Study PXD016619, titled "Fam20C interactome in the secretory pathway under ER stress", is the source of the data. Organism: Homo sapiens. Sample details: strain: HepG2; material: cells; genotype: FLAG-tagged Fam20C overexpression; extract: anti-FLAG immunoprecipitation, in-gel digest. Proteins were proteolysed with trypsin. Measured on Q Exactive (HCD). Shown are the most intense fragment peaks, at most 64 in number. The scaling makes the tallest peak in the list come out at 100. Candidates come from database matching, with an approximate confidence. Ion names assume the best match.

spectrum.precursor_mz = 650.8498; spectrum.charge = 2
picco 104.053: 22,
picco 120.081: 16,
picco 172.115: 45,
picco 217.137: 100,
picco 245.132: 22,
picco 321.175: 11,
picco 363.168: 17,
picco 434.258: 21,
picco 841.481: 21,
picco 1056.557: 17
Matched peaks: {"217.137": "a2", "245.132": "b2", "104.053": "imm M", "841.481": "y7", "434.258": "y4", "1056.557": "y9", "120.081": "imm F", "321.175": "y3"}
Possible identities:
1. MISQFFILSSK (prob. 0.90)
Mods: none
Formula: C61H97N13O16S
Theoretical neutral mass: 1299.6897 Da
Precursor mass error: -3.6 ppm
Share of listed intensity explained: 79%
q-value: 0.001
Protein's organism: Homo sapiens
Neutral mass: 1299.685 Da